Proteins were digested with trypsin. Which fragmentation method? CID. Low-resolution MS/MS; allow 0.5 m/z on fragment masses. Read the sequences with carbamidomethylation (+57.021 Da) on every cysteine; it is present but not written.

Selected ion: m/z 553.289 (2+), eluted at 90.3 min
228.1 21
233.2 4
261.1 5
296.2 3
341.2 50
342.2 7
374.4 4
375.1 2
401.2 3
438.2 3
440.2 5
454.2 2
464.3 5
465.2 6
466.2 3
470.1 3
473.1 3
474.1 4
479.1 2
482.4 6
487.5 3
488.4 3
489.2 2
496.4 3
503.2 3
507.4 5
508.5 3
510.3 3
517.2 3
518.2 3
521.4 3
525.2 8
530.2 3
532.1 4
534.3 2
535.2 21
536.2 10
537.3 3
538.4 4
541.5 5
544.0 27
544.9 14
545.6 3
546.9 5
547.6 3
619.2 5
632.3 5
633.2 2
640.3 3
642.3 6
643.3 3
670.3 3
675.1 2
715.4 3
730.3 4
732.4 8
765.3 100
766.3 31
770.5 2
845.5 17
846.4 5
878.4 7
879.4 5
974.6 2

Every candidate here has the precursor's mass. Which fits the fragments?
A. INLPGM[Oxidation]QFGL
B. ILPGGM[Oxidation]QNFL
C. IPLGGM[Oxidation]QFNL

INLPGM[Oxidation]QFGL, listed as A.

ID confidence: 99%
Peak labels: y7 765.3, b3 341.2, y7 isotope 766.3, precursor-H2O++ 544.0, b2 228.1, y8 878.4, b6 642.3, y4 464.3, b4 438.2, b6 isotope 643.3, b7 770.5